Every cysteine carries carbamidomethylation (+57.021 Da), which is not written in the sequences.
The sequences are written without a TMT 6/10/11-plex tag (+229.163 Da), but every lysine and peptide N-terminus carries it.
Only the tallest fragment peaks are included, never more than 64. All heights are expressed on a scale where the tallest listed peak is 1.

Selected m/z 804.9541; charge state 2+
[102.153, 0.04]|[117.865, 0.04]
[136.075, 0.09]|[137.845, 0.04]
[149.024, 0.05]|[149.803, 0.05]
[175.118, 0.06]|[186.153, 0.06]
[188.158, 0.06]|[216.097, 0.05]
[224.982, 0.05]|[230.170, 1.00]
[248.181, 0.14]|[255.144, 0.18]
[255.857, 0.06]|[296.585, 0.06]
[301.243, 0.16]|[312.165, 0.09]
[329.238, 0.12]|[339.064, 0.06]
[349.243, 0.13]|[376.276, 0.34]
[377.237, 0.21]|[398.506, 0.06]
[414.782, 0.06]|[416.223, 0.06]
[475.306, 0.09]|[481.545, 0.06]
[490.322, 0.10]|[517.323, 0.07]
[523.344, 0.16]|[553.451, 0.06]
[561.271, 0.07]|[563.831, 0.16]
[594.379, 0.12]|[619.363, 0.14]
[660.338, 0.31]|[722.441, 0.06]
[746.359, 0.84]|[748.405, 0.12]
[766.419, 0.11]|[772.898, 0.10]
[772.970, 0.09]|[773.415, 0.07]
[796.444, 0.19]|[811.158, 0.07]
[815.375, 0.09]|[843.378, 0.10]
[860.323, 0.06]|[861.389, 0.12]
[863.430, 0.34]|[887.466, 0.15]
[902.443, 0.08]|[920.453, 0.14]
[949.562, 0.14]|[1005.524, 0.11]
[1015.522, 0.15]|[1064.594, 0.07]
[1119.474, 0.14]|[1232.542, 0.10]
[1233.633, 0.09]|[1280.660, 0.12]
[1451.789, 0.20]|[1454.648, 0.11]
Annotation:
230.170 cleaved tag
301.243 a1
329.238 b1
376.276 y1
517.323 a3
523.344 y2
594.379 y3
660.338 b4
722.441 y4
773.415 b5
796.444 parent-NH3^2+
887.466 b6
949.562 y6
1015.522 b7
1064.594 y7
1233.633 b9
1280.660 y9
Proposed peptides:
* VSEDLNQAFK	very strong
PTMs: only the fixed ones
Elemental formula: C66[13C]8H119N15[15N]2O22
Calculated monoisotopic mass: 1607.8925 Da
Mass error: +0.7 ppm
Bonds covered: 8 of 9
Species: Felis catus
Stretches of unproven order: S2-E3

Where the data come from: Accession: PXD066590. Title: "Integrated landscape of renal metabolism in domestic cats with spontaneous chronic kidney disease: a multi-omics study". The specimen is from Felis catus. The sample: material: kidney cortex. Digestion enzyme: trypsin. Spectrometer: Orbitrap Fusion Lumos.